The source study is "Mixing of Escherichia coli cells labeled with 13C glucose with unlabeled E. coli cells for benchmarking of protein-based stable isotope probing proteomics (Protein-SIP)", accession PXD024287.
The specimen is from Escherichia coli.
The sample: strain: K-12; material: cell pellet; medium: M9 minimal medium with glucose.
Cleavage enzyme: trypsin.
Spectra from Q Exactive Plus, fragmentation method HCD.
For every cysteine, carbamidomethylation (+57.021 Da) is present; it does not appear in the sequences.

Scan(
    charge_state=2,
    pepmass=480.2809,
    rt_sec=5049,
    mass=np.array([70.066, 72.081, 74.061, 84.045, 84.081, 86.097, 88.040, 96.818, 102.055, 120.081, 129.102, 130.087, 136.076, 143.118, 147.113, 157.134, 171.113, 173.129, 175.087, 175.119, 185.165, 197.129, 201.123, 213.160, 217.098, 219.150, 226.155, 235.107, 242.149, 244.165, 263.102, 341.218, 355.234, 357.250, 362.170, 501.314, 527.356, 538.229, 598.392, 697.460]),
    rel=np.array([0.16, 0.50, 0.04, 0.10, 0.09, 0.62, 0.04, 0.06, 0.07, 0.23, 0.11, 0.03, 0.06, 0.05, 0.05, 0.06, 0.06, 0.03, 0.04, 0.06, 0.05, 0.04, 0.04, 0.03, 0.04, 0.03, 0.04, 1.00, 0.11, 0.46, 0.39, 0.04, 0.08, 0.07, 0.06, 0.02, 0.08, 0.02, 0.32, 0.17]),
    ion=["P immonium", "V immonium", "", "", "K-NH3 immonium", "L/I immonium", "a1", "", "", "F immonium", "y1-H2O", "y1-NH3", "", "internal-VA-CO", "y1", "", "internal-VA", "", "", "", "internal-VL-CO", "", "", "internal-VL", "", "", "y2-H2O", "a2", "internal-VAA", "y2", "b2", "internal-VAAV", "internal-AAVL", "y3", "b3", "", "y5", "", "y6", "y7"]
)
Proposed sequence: DFVAAVLPK
Assignment confidence: 99%
Modified residues: none | Chemical formula: C46H74N10O12 | Monoisotopic mass: 958.5488 Da | Precursor mass error: -1.6 ppm | Share of listed intensity explained: 87% | Residues whose order the peaks leave open: D1-F2, A5-V6